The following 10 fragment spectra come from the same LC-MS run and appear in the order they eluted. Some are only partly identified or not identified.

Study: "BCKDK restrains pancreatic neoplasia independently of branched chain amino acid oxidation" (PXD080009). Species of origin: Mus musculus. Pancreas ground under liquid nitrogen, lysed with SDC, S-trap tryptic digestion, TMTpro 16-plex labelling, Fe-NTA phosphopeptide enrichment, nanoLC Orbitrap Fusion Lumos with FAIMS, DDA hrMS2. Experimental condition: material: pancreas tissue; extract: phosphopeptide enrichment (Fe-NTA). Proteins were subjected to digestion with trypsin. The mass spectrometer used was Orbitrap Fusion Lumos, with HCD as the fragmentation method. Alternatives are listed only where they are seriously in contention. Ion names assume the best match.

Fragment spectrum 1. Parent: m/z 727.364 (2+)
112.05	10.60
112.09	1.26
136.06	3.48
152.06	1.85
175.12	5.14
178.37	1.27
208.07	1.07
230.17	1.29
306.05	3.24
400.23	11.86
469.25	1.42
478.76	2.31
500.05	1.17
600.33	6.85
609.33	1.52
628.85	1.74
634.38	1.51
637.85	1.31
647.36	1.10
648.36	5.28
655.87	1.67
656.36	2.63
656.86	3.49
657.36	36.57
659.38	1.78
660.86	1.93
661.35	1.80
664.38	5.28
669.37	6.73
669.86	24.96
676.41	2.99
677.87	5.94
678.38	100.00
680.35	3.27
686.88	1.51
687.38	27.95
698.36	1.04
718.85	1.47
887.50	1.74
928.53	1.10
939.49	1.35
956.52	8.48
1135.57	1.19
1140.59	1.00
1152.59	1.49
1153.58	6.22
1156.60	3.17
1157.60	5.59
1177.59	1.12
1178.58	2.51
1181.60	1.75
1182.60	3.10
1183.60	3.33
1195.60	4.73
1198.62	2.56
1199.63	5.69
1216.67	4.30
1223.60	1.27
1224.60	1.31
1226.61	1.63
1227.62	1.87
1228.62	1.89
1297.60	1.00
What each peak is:
  112.09 immonium R-NH3
  175.12 y_1+
  400.23 y_3+
  469.25 y_4-H3PO4+
  478.76 b_7-H3PO4++
  659.38 b_4-NH3+
  676.41 b_4+
  678.38 parent-H3PO4++
  680.35 y_6-H3PO4+
  718.85 parent-NH3++
  887.50 b_6+
  956.52 b_7-H3PO4+
Potential peptides:
  [TMTpro]-GTGRPNS[Phospho]PQR (90%)
Theoretical neutral mass: 1452.7159 Da
Matched intensity: 39%
Organism: Mus musculus

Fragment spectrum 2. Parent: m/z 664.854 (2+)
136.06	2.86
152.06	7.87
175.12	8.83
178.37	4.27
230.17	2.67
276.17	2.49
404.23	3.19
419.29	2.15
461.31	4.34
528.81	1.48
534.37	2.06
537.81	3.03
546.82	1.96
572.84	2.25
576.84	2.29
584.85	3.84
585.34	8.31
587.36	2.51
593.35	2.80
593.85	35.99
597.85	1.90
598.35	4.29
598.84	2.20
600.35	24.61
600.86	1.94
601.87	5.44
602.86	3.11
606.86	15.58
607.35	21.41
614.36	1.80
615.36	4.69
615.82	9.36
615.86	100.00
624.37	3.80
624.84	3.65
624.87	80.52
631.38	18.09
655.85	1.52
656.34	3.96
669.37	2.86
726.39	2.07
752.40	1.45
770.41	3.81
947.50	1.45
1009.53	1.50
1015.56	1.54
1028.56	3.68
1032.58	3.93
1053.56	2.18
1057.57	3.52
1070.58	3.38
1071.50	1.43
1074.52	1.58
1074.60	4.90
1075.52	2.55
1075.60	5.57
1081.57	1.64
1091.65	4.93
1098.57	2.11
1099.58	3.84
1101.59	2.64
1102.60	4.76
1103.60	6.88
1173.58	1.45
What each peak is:
  175.12 y_1+
  276.17 y_2+
  404.23 y_3+
  461.31 b_1+
  528.81 b_7-H3PO4++
  534.37 a_2+
  600.35 y_5+
  615.86 parent-H3PO4++
  631.38 b_3-H3PO4+
  655.85 parent-H2O++
  656.34 parent-NH3++
  669.37 y_6-H3PO4+
  770.41 y_7-H3PO4+
Potential peptides:
  [TMTpro]-RTS[Phospho]PVQTR (98%)
Theoretical neutral mass: 1327.6934 Da
Matched intensity: 36%
Organism: Mus musculus

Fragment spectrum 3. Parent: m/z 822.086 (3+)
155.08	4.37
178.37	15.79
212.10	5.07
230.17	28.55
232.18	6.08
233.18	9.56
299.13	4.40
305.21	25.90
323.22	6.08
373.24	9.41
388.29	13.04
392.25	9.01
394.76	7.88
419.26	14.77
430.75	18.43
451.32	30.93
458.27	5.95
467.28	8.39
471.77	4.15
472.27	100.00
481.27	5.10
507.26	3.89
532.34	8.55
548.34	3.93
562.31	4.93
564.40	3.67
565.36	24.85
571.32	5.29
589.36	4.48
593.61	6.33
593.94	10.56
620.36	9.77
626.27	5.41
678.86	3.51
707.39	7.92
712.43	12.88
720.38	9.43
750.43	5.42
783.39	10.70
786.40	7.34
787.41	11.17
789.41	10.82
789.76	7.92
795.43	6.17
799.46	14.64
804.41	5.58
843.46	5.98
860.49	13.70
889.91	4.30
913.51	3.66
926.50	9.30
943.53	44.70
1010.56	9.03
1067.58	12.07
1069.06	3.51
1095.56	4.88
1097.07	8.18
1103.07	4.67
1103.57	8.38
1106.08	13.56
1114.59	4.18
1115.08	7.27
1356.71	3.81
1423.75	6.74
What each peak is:
  155.08 int GP
  212.10 int PN
  299.13 int PNS
  305.21 tag ion
  373.24 b_4++
  419.26 b_1+
  430.75 b_5++
  451.32 y_1+
  472.27 b_6-H3PO4++
  532.34 b_2+
  548.34 y_2-NH3+
  565.36 y_2+
  571.32 b_8-H3PO4++
  589.36 b_3+
  678.86 b_11-H3PO4++
  712.43 y_3+
  799.46 y_4+
  843.46 b_5-NH3+
  860.49 b_5+
  913.51 y_5+
  943.53 b_6-H3PO4+
  1010.56 y_6+
  1067.58 y_7+
  1356.71 b_11-H3PO4+
  1423.75 y_11+
Potential peptides:
  [TMTpro]-NIGRDT[Phospho]PTSAGPNSFNK[TMTpro] (98%)
Theoretical neutral mass: 2463.2404 Da
Matched intensity: 55%
Organism: Mus musculus

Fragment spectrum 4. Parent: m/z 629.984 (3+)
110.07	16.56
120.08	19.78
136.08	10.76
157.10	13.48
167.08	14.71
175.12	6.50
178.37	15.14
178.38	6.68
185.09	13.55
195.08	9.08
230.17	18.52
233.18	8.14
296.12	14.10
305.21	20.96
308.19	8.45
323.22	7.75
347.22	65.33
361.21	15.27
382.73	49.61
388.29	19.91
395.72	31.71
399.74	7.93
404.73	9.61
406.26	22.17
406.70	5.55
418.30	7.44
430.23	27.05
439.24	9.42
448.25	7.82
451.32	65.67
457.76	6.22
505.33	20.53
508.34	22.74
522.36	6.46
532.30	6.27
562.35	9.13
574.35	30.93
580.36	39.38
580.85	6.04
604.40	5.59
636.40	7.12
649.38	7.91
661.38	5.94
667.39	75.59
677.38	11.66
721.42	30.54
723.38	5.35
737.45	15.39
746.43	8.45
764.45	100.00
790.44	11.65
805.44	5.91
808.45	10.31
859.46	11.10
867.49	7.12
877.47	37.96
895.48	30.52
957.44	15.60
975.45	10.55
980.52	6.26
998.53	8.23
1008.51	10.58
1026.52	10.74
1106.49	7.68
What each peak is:
  120.08 immonium F
  157.10 int PS-CO
  167.08 int PS-H2O
  185.09 int PS
  305.21 tag ion
  382.73 y_4++
  406.26 b_1+
  439.24 y_5-H2O++
  448.25 y_5++
  451.32 y_1+
  505.33 b_2+
  562.35 y_2-H2O+
  574.35 b_3-H3PO4+
  580.36 y_2+
  649.38 y_3-H2O+
  667.39 y_3+
  721.42 b_4-H3PO4+
  746.43 y_4-H2O+
  764.45 y_4+
  808.45 b_5-H3PO4+
  877.47 y_5-H2O+
  895.48 y_5+
  975.45 b_6-H2O+
  1026.52 b_7-H3PO4+
  1106.49 b_7-H2O+
Potential peptides:
  [TMTpro]-TVS[Phospho]FSSMPSEK[TMTpro] (98%)
Theoretical neutral mass: 1886.9346 Da
Matched intensity: 58%
Organism: Mus musculus

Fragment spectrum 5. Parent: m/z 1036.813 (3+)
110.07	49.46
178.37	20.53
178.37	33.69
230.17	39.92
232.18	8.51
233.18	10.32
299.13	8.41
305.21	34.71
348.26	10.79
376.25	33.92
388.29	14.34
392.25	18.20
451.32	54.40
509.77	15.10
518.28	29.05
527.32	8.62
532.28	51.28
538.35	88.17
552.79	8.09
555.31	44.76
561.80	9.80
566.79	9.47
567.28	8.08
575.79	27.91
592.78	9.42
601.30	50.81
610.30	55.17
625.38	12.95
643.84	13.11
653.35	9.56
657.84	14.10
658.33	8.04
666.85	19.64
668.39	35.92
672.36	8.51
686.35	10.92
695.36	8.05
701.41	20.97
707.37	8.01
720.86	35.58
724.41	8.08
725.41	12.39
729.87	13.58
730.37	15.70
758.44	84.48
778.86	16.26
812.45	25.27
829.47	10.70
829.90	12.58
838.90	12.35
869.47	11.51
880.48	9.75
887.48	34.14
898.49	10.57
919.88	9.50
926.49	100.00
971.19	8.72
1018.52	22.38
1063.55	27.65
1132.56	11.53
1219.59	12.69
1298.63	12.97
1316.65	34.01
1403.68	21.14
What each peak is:
  110.07 immonium H
  299.13 int PSN
  305.21 tag ion
  392.25 b_1+
  451.32 y_1+
  509.77 y_6++
  527.32 a_2+
  532.28 b_7++
  538.35 y_2+
  555.31 b_2+
  566.79 y_7++
  567.28 b_8-NH3++
  575.79 b_8++
  601.30 y_8-H2O++
  610.30 y_8++
  666.85 b_10-H3PO4++
  668.39 b_3+
  695.36 b_11-H3PO4++
  701.41 y_3+
  725.41 b_4+
  758.44 y_4+
  778.86 b_12-H2O++
  812.45 b_5+
  869.47 y_5-H2O+
  887.48 y_5+
  898.49 a_6+
  926.49 b_6+
  1018.52 y_6+
  1063.55 b_7+
  1132.56 y_7+
  1219.59 y_8+
  1298.63 y_9-H2O+
  1316.65 y_9+
  1403.68 y_10+
Potential peptides:
  [TMTpro]-SYIGSNHSS[Phospho]LGSMSPSNMEGYSK[TMTpro] (90%)
  [TMTpro]-SYIGSNHS[Phospho]SLGSMSPSNMEGYSK[TMTpro] (5%)
Theoretical neutral mass: 3107.4226 Da
Matched intensity: 70%
Organism: Mus musculus

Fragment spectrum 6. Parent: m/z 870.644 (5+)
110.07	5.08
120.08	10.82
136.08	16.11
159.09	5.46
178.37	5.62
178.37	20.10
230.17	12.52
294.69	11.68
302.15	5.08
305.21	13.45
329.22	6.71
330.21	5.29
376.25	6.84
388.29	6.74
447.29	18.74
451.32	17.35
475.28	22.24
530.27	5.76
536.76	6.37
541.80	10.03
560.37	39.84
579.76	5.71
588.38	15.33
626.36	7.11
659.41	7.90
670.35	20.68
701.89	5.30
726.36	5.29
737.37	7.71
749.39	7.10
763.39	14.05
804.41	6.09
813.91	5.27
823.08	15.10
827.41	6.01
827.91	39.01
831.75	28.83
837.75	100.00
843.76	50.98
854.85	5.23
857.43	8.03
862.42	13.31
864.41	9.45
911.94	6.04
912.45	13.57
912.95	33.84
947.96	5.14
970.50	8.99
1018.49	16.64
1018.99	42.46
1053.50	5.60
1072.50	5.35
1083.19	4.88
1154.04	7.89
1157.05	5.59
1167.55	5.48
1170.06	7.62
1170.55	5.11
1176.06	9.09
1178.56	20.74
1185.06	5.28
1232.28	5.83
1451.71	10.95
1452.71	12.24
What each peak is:
  110.07 immonium H
  120.08 immonium F
  136.08 immonium Y
  294.69 y_2++
  305.21 tag ion
  330.21 y_3++
  376.25 b_1+
  447.29 b_2+
  451.32 y_1+
  560.37 b_3+
  588.38 y_2+
  659.41 y_3+
  701.89 y_11++
  1451.71 b_10+
  1452.71 b_10+ 13C
Potential peptides:
  [TMTpro]-AAIPPPVY[Phospho]EEPDRPRSPTGPSNSFLANMGGTVAHK[TMTpro] (50%)
  [TMTpro]-AAIPPPVYEEPDRPRS[Phospho]PTGPSNSFLANMGGTVAHK[TMTpro] (5%)

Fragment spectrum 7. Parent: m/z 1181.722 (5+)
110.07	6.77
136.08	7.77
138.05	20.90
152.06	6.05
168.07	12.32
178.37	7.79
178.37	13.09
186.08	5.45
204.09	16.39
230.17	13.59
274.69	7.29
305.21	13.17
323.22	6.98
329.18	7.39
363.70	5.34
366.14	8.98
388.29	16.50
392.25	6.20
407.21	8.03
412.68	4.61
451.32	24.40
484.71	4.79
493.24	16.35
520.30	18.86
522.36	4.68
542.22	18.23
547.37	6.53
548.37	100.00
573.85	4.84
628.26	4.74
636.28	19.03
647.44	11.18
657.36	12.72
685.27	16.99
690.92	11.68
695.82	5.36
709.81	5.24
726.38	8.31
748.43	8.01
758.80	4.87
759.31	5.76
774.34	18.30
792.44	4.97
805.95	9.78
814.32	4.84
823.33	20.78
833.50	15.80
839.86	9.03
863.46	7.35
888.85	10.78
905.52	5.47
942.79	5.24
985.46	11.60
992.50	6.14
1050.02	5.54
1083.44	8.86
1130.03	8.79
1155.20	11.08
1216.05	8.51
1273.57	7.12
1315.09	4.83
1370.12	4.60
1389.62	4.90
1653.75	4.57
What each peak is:
  110.07 immonium H
  274.69 y_2++
  305.21 tag ion
  329.18 b_3++
  363.70 b_4-H3PO4++
  392.25 b_1+
  407.21 b_5-H3PO4++
  412.68 b_4++
  451.32 y_1+
  484.71 b_6++
  520.30 b_2+
  548.37 y_2+
  647.44 y_3+
  657.36 b_3+
  690.92 y_7++
  726.38 b_4-H3PO4+
  748.43 y_8++
  792.44 int TK[TMTpro]EE
  805.95 y_9++
  814.32 b_12-NH3++
  833.50 y_5+
  863.46 y_10++
  992.50 y_12++
  1050.02 y_13++
  1130.03 y_14++
  1216.05 y_16++
  1273.57 y_17++
  1315.09 y_18-H3PO4++
Potential peptides:
  [TMTpro]-SQHS[Phospho]SGNGNDFEMITK[TMTpro]EELEQQT[Phospho]DGDC[Carbamidomethyl]DEEDDDK[TMTpro]DGEVPK[TMTpro] (75%)
  [TMTpro]-SQHS[Phospho]SGNGNDFEMIT[Phospho]K[TMTpro]EELEQQTDGDC[Carbamidomethyl]DEEDDDK[TMTpro]DGEVPK[TMTpro] (20%)
Organism: Mus musculus

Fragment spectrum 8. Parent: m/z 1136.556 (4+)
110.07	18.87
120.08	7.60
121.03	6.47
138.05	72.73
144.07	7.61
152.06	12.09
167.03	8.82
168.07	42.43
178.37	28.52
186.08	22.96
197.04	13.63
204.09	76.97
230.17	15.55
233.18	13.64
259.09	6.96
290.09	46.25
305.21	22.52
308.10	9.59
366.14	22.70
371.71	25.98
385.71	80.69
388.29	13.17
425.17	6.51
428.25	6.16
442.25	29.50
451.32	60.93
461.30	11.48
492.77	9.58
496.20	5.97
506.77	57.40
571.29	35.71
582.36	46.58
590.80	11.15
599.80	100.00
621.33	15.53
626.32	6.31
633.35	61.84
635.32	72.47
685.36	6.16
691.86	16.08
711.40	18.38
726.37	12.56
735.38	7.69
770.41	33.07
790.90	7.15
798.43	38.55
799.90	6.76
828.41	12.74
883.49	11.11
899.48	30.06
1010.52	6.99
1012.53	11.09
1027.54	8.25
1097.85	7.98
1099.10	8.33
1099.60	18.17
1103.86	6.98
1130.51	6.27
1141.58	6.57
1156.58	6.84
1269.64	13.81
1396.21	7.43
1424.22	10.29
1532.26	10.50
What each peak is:
  110.07 immonium H
  259.09 int EE
  305.21 tag ion
  385.71 b_5++
  442.25 b_6++
  451.32 y_1+
  461.30 b_2+
  506.77 b_7++
  571.29 b_8++
  582.36 y_2+
  590.80 b_9-H2O++
  599.80 b_9++
  626.32 b_10-H2O++
  633.35 b_4+
  635.32 b_10++
  691.86 b_11++
  711.40 y_3+
  726.37 b_12-H2O++
  735.38 b_12++
  770.41 b_5+
  790.90 b_13-H2O++
  798.43 y_4+
  799.90 b_13++
  828.41 b_14++
  883.49 b_6+
  899.48 y_5+
  1010.52 y_6-NH3+
  1012.53 b_7+
  1027.54 y_6+
  1141.58 b_8+
  1156.58 y_7+
  1269.64 b_10+
  1424.22 y_23-H3PO4++
  1532.26 y_25-H3PO4++
Potential peptides:
  [TMTpro]-GVGDHLEEGALSEGPGVELLRVDS[Phospho]TEEINEQTSEMK[TMTpro] (65%)
  [TMTpro]-GVGDHLEEGALSEGPGVELLRVDST[Phospho]EEINEQTSEMK[TMTpro] (30%)
Organism: Mus musculus

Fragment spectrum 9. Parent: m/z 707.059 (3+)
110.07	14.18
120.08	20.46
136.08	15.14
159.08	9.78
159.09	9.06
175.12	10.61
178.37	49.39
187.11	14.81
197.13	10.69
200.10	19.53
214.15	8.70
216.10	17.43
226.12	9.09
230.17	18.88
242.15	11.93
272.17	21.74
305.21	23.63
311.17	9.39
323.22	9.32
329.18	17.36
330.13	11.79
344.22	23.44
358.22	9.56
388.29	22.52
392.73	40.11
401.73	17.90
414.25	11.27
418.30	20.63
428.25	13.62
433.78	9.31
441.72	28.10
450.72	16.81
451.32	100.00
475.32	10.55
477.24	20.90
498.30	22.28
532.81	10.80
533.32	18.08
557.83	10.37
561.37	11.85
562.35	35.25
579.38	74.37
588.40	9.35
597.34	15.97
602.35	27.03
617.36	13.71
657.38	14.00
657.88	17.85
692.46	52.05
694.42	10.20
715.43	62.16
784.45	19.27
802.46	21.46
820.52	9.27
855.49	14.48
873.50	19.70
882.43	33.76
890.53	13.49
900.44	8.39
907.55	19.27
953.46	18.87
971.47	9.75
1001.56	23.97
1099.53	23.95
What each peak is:
  159.08 int SA
  200.10 int AQ
  214.15 int QL-CO
  216.10 int SQ
  242.15 int QL
  305.21 tag ion
  311.17 int QLS-H2O
  329.18 int QLS
  418.30 b_1+
  451.32 y_1+
  533.32 b_2+
  561.37 y_2-H2O+
  562.35 y_2-NH3+
  579.38 y_2+
  602.35 b_3-H3PO4+
  692.46 y_3+
  715.43 b_4-H3PO4+
  802.46 b_5-H3PO4+
  820.52 y_4+
  873.50 b_6-H3PO4+
  882.43 b_5-H2O+
  890.53 y_5-NH3+
  900.44 b_5+
  907.55 y_5+
  953.46 b_6-H2O+
  971.47 b_6+
  1001.56 b_7-H3PO4+
  1099.53 b_7+
Potential peptides:
  [TMTpro]-IDS[Phospho]LSAQLSQLQK[TMTpro] (99%)
Theoretical neutral mass: 2118.1583 Da
Matched intensity: 55%
Organism: Mus musculus

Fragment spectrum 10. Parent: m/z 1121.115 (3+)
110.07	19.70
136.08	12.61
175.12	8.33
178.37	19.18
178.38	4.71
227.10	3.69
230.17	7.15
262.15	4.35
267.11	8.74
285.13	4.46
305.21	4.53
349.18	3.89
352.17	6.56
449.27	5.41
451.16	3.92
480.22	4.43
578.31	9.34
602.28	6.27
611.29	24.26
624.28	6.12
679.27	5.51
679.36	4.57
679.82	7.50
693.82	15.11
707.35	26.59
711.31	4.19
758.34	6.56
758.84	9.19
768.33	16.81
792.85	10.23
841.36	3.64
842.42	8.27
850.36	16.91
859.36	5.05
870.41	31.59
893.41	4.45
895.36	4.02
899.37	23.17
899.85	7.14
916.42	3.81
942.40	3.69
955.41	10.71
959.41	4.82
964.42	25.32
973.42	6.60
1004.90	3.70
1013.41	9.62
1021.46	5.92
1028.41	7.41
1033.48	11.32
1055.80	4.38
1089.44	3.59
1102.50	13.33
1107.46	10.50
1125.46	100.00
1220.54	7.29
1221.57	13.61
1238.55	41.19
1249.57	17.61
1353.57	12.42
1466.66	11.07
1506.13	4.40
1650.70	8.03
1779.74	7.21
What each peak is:
  110.07 immonium H
  136.08 immonium Y
  175.12 y_1+
  227.10 int PE
  262.15 y_2+
  267.11 int HE
  285.13 int FH
  305.21 tag ion
  349.18 y_3+
  449.27 b_2+
  480.22 y_4+
  578.31 b_3+
  624.28 y_6+
  679.36 a_4+
  693.82 b_9-H3PO4++
  707.35 b_4+
  711.31 y_7+
  758.34 b_10-H3PO4++
  758.84 b_10-H3PO4++ 13C
  768.33 y_8+
  842.42 a_5+
  870.41 b_5+
  899.37 y_9+
  1013.41 b_14-H3PO4++
  1028.41 y_10+
  1033.48 b_6+
  1102.50 b_7-H3PO4+
  1107.46 y_11-H2O+
  1125.46 y_11+
  1220.54 y_12-H2O+
  1238.55 y_12+
  1249.57 b_8-H3PO4+
  1353.57 y_13+
  1466.66 y_14+
  1650.70 y_16-H3PO4+
  1779.74 y_17-H3PO4+
Potential peptides:
  [TMTpro]-GSEEYYS[Phospho]FHES[Phospho]DLDLPEMGSGSMSSR (99%)
Theoretical neutral mass: 3360.3202 Da
Matched intensity: 69%
Organism: Mus musculus